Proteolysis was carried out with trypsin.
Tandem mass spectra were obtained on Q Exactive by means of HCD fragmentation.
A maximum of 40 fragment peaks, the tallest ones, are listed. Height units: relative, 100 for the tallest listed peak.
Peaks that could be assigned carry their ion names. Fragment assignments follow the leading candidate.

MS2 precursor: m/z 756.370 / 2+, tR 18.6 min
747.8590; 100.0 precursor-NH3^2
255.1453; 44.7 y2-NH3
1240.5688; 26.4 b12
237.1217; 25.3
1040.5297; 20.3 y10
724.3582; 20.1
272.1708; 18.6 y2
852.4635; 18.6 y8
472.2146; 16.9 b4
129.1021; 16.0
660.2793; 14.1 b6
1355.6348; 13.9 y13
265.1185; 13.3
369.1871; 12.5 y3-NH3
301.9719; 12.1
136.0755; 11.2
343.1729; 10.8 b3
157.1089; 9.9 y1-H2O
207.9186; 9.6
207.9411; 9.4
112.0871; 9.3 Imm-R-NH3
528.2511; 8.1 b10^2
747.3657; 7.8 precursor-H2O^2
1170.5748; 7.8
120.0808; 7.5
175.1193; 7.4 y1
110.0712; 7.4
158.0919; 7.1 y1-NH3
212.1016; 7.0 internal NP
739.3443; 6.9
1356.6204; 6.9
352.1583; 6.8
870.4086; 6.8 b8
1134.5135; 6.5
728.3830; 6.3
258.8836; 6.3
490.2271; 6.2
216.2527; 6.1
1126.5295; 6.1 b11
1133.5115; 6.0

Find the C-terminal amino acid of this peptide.
Arginine (R)

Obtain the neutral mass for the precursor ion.
Mass (neutral) 1510.725 Da, computed as (m/z − 1.00728) × 2.

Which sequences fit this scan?
RGEEGMPLNAANPR - very strong

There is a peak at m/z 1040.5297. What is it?
The identity of the m/z 1040.5297 peak is y10: the last 10 residues (GMPLNAANPR), charge 1+.